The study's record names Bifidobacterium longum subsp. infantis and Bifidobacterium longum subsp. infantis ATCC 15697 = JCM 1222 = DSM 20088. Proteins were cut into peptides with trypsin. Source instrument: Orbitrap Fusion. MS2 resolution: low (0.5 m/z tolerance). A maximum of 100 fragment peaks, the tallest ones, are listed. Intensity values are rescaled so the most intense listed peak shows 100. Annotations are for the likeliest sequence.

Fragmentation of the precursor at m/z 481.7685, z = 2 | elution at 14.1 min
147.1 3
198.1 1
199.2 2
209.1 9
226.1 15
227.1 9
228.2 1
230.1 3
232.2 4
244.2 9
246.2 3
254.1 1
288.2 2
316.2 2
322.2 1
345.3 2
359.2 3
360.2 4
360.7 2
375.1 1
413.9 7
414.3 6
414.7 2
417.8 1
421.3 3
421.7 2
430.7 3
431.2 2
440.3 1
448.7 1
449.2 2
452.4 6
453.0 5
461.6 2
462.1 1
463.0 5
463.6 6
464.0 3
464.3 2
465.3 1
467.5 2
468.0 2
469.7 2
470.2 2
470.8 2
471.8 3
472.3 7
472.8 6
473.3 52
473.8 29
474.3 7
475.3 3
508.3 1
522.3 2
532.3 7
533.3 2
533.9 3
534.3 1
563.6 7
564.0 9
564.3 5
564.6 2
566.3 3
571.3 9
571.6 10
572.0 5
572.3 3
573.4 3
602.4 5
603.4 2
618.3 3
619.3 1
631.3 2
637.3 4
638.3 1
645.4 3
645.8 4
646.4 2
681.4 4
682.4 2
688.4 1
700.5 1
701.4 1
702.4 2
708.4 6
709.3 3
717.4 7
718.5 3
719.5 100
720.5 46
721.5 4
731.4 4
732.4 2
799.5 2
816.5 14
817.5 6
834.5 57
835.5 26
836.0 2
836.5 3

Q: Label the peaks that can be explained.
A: 147.1 = y1 +K, 246.2 = y2 +V, 719.5 = y6, 834.5 = y7 +D, 244.2 = b2 +KD, 618.3 = b5 +PNY, 717.4 = b6 +V, 816.5 = b7 +V, 226.1 = b2-H2O, 799.5 = b7-NH3, 619.3 = b5 13C, 718.5 = b6 13C, 720.5 = y6 13C, 835.5 = y7 13C

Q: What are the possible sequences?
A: KDPNYVVK
Confidence in the match: 99%

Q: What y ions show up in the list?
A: y1, y2, y6 and y7.